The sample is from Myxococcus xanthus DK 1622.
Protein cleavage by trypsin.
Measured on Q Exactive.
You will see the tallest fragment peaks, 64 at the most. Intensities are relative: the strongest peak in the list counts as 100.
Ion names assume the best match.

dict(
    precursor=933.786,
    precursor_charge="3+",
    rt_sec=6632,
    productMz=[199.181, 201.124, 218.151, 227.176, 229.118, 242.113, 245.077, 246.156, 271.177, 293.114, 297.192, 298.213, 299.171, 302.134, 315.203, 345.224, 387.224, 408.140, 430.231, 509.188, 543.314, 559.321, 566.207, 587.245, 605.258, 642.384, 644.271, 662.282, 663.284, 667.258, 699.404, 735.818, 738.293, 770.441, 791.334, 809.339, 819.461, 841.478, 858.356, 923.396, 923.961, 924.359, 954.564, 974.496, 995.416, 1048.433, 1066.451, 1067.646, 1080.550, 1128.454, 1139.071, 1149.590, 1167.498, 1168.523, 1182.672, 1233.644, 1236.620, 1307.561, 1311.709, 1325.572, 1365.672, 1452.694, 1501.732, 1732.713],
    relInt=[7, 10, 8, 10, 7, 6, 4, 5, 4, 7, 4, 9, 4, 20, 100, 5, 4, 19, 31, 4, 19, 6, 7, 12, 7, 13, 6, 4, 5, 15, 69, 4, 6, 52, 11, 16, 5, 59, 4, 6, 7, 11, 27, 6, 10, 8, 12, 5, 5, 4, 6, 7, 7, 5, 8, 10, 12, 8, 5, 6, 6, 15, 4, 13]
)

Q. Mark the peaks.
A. {"218.15": "y2", "315.20": "y3", "430.23": "y4", "543.31": "y5", "642.38": "y6", "699.40": "y7", "770.44": "y8", "841.48": "y9", "954.56": "y10", "1067.65": "y11", "1182.67": "y12", "1311.71": "y13", "605.26": "b6", "662.28": "b7", "809.34": "b8", "995.42": "b10", "1066.45": "b11", "1167.50": "b12", "1325.57": "b14", "1732.71": "b17", "201.12": "y2-17", "297.19": "y3-18", "587.25": "b6-18", "644.27": "b7-18", "791.33": "b8-18", "1048.43": "b11-18", "1307.56": "b14-18", "199.18": "internal LL-28", "227.18": "internal LL", "229.12": "internal DL", "242.11": "internal SGP", "245.08": "internal ED", "293.11": "internal YE", "298.21": "internal LLA", "299.17": "internal AAGV", "408.14": "internal YED", "509.19": "internal TYED"}

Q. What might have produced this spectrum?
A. ESSGPFGFN(deam)AATGTYEDLLAAGVIDPAK, 0.95

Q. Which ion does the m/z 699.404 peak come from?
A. That's y7 at m/z 699.404, in other words the last 7 residues (GVIDPAK), charge 1+.

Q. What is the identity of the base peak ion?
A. At m/z 315.203 the ion is y3, which denotes the last 3 residues (PAK), charge 1+.

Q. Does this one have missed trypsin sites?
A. Missed sites: 0.

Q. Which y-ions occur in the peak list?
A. y2, y3, y4, y5, y6, y7, y8, y9, y10, y11, y12 and y13.